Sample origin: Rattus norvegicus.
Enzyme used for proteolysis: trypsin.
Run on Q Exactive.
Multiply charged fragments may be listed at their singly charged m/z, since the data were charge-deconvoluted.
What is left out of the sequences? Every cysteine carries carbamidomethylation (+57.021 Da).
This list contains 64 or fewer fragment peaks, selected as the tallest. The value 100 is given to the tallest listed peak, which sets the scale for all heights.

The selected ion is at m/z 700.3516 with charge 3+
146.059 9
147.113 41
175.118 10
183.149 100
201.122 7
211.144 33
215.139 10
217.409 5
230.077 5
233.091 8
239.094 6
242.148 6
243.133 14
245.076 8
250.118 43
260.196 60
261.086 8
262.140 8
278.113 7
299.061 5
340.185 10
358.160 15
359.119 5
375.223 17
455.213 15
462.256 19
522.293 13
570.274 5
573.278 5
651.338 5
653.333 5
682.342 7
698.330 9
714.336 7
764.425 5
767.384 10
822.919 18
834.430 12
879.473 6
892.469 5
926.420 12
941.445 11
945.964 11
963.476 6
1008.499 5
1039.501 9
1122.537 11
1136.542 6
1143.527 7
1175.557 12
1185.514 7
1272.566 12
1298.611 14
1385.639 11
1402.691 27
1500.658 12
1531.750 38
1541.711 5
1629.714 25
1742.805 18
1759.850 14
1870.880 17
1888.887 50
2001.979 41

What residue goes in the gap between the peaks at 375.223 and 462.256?
A difference of 87.033 is observed; it matches serine (S), residue mass 87.032.

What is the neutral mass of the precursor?
2098.033 Da, where the mass equals 3 times (m/z − 1.00728).

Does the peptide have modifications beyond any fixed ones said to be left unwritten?
Nope.

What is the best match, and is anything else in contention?
PLEDIEARPDMQLESDLK [99%]

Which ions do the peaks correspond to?
147.113 [y1] | 260.196 [y2] | 375.223 [y3] | 462.256 [y4] | 963.476 [y8] | 1175.557 [y10] | 1402.691 [y12] | 1531.750 [y13] | 822.919 [y14 2+] | 1759.850 [y15] | 1888.887 [y16] | 2001.979 [y17] | 211.144 [b2] | 340.185 [b3] | 455.213 [b4] | 1136.542 [b10] | 698.330 [b12 2+] | 1742.805 [y15-NH3] | 1870.880 [y16-H2O] | 183.149 [a2] | 215.139 [internal-LE-CO] | 242.148 [internal-QL] | 243.133 [internal-LE] | 245.076 [internal-ED] | 358.160 [internal-LED]

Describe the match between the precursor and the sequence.
We calculate m/z 700.3490, so the error is +3.7 ppm.